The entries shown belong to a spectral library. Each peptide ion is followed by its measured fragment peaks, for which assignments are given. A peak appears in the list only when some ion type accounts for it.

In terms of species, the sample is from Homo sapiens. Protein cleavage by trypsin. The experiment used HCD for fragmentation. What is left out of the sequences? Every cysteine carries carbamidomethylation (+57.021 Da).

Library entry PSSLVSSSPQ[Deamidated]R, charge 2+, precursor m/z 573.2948
157.098|141 <a2>
175.119|65 <y1>
185.093|294 <b2>
254.116|222 <b3-18>
272.125|152 <b3>
357.215|135 <a4>
367.200|242 <b4-18>
385.210|280 <b4>
401.215|95 <y3>
484.280|137 <b5>
575.282|105 <y5>
662.313|999 <y6>
761.380|689 <y7>
961.508|165 <y9>
1048.535|142 <y10>
Estimated confidence: high, 99%

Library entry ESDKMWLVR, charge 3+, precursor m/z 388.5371
102.056|105 <a1>
104.054|194 <imm(M)>
158.094|107 <y1-17>
159.093|999 <imm(W)>
175.120|541 <y1>
257.162|103 <y2-17>
274.190|811 <y2>
278.667|89 <y4-17^2>
442.198|150 <b4-18>
573.237|411 <b5-18>
573.353|477 <y4>
704.398|191 <y5>
759.323|125 <b6-18>
Estimated confidence: high, 99%

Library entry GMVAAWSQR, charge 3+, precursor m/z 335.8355
159.092|237 <imm(W)>
161.074|999 <a2>
175.119|286 <y1>
189.069|665 <b2>
242.150|68 <int VAA>
279.643|61 <y4-18^2>
288.137|74 <b3>
315.159|73 <y5-18^2>
372.197|317 <y3-18>
390.209|287 <y3>
558.277|508 <y4-18>
576.291|610 <y4>
629.313|390 <y5-18>
647.329|705 <y5>
700.352|269 <y6-18>
718.361|191 <y6>
Estimated confidence: high, 99%